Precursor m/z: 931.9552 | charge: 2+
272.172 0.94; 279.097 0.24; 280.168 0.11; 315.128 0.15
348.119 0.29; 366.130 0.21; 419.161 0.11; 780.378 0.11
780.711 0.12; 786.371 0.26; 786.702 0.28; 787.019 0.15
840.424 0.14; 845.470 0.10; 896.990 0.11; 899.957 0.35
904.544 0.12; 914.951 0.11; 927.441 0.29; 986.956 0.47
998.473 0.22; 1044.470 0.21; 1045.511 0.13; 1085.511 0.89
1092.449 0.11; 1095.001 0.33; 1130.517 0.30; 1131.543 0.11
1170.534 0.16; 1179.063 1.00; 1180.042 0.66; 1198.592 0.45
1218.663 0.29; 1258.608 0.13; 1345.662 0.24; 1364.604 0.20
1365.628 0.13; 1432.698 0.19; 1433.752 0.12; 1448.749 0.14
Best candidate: LSTESFISASSFQETTK [0.90]
Mods: none | Share of listed intensity explained: 21% | Bond coverage: 6 of 16 | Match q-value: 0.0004 | Measured neutral mass: 1861.896 Da | Termini: one end was not made by the enzyme | Stretches of unproven order: L1-E4, S10-K17
Peak identities:
ion	m/z
y10	1085.511
y11	1198.592
y8	927.441
y12	1345.662
y9	998.473
y13	1432.698

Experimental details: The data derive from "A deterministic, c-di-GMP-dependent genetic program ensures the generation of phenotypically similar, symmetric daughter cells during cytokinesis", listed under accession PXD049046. Sample origin: Myxococcus xanthus. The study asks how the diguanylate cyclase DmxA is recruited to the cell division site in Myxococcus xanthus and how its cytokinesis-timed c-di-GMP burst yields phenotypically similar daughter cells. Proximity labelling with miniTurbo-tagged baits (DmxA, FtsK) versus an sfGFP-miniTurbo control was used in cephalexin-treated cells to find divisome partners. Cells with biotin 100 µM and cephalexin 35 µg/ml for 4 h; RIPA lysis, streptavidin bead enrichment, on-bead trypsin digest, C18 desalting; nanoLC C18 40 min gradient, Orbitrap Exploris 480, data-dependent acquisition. Conditions of this sample: material: cells; treatment: biotin 100 µM and cephalexin 35 µg/ml; time: 4 h; medium: 1% CTT liquid medium; extract: streptavidin enrichment of biotinylated proteins, on-bead tryptic digest. Digestion of the proteins employed trypsin. Mass spectrometer: Orbitrap Exploris 480. Fragmentation method: HCD.